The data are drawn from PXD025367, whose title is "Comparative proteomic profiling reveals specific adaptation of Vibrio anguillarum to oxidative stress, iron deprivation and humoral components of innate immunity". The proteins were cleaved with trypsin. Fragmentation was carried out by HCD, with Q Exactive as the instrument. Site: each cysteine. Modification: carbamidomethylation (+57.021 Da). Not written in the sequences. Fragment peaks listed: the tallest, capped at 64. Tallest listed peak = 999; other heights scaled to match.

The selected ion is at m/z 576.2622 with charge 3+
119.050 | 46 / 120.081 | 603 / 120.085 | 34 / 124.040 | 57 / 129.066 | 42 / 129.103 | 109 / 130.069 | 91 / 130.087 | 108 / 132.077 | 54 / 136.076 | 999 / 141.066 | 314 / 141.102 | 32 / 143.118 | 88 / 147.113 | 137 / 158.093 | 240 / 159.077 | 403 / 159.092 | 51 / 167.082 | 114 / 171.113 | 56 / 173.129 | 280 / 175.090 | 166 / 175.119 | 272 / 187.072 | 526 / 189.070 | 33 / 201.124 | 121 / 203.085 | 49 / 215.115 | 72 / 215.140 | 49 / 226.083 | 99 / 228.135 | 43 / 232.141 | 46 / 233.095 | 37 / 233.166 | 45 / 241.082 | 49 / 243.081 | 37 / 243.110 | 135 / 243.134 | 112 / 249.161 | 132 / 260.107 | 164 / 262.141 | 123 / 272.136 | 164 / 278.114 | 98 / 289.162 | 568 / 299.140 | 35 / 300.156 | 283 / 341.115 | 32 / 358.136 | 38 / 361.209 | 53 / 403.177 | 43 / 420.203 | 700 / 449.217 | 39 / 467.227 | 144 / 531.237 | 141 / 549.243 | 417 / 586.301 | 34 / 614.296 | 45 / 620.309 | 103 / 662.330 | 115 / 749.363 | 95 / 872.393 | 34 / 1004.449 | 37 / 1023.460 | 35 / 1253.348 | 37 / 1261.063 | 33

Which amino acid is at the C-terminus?
Arginine, written R.

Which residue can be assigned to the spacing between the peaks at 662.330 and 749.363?
Subtraction gives 87.033, which matches the residue mass of serine (S) (87.032).

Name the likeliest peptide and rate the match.
GELYNQDGTSLEMGGR 99%

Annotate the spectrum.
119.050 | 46 unknown / 120.081 | 603 unknown / 120.085 | 34 unknown / 124.040 | 57 unknown / 129.066 | 42 unknown / 129.103 | 109 unknown / 130.069 | 91 unknown / 130.087 | 108 unknown / 132.077 | 54 unknown / 136.076 | 999 immonium Y / 141.066 | 314 unknown / 141.102 | 32 unknown / 143.118 | 88 unknown / 147.113 | 137 unknown / 158.093 | 240 y1-NH3+ / 159.077 | 403 a2+ / 159.092 | 51 unknown / 167.082 | 114 unknown / 171.113 | 56 unknown / 173.129 | 280 SL-CO internal / 175.090 | 166 unknown / 175.119 | 272 y1+ / 187.072 | 526 b2+ / 189.070 | 33 MG internal / 201.124 | 121 SL internal / 203.085 | 49 unknown / 215.115 | 72 y2-NH3+ / 215.140 | 49 EL-CO internal / 226.083 | 99 unknown / 228.135 | 43 unknown / 232.141 | 46 y2+ / 233.095 | 37 unknown / 233.166 | 45 unknown / 241.082 | 49 unknown / 243.081 | 37 unknown / 243.110 | 135 NQ internal / 243.134 | 112 EL internal / 249.161 | 132 unknown / 260.107 | 164 unknown / 262.141 | 123 unknown / 272.136 | 164 y3-NH3+ / 278.114 | 98 YN internal / 289.162 | 568 y3+ / 299.140 | 35 unknown / 300.156 | 283 b3+ / 341.115 | 32 unknown / 358.136 | 38 NQD internal / 361.209 | 53 unknown / 403.177 | 43 y4-NH3+ / 420.203 | 700 y4+ / 449.217 | 39 unknown / 467.227 | 144 unknown / 531.237 | 141 y5-H2O+ / 549.243 | 417 y5+ / 586.301 | 34 unknown / 614.296 | 45 unknown / 620.309 | 103 unknown / 662.330 | 115 y6+ / 749.363 | 95 y7+ / 872.393 | 34 unknown / 1004.449 | 37 y10-H2O+ / 1023.460 | 35 unknown / 1253.348 | 37 unknown / 1261.063 | 33 unknown

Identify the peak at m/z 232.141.
m/z 232.141 is labelled y2+, which refers to the last 2 residues (GR), charge 1+.

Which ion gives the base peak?
m/z 136.076 = immonium Y; the immonium ion of tyrosine.

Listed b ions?
b2 and b3.